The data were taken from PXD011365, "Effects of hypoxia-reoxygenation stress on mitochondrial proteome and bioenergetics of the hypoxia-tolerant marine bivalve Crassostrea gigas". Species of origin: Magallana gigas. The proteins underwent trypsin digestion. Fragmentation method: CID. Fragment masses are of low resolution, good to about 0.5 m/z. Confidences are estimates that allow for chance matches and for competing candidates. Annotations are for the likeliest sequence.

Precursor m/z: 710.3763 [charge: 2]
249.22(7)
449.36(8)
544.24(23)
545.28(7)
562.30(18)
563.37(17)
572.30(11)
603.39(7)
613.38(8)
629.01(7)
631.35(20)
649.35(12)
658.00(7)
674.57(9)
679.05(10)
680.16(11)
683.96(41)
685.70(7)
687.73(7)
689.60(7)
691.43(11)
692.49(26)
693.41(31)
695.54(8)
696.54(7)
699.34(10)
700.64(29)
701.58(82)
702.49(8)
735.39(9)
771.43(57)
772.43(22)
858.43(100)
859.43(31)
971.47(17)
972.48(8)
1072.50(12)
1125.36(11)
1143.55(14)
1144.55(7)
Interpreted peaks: 771.43 [y6] | 858.43 [y7 +S] | 971.47 [y8 +L] | 1072.50 [y9 +T] | 1143.55 [y10 +A] | 572.30 [y10(2+)] | 629.01 [y11(2+) +L] | 449.36 [b4] | 562.30 [b5 +L] | 649.35 [b6 +S] | 544.24 [b5-H2O] | 631.35 [b6-H2O] | 249.22 [a2] | 701.58 [p-H2O(2+)] | 772.43 [y6 13C] | 859.43 [y7 13C] | 972.48 [y8 13C] | 1144.55 [y10 13C]
Best candidate: YLATLSPEEIQR 0.99
Modifications: none
Theoretical neutral mass: 1418.7405 Da
Mass error: -1.8 ppm
Explained intensity: 61%
Bonds covered: 6 of 11
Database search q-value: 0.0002
Order not shown by the fragments: P7-R12